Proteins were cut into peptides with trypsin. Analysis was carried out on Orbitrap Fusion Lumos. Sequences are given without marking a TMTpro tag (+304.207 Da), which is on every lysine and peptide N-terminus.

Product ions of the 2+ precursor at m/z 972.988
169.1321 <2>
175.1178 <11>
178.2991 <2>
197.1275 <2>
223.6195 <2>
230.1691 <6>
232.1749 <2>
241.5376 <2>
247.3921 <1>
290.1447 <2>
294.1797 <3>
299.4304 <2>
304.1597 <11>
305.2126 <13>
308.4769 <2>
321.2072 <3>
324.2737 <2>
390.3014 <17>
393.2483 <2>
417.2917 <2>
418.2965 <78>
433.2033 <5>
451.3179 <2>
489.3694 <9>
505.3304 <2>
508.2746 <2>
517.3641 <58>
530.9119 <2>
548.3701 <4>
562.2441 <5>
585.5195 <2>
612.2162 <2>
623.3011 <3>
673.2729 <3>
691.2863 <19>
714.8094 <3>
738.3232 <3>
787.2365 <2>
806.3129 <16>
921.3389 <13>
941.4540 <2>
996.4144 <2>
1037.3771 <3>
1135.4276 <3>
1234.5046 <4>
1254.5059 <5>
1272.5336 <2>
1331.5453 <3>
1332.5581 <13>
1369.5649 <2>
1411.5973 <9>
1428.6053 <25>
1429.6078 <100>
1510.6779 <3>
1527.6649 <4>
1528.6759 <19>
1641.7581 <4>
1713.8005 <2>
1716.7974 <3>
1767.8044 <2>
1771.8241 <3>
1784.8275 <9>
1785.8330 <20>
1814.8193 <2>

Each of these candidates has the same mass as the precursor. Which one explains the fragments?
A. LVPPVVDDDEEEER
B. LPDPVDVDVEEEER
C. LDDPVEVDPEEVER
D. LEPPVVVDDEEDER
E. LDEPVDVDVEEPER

A
Matched b and y fragment ions: 15 for A, 7 for B, 4 for C, 4 for D and 4 for E.

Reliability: 0.99
Identified fragments: 169.1321 VP-CO internal | 175.1178 y1 | 197.1275 VP internal | 294.1797 VPP internal | 304.1597 y2 | 305.2126 cleaved tag | 390.3014 a1 | 393.2483 VPPV internal | 418.2965 b1 | 433.2033 y3 | 489.3694 a2 | 508.2746 PPVVD internal | 517.3641 b2 | 562.2441 y4 | 623.3011 PPVVDD internal | 673.2729 y5-H2O | 691.2863 y5 | 714.8094 y12++ | 806.3129 y6 | 921.3389 y7 | 1135.4276 y9 | 1234.5046 y10 | 1331.5453 y11 | 1428.6053 y12 | 1527.6649 y13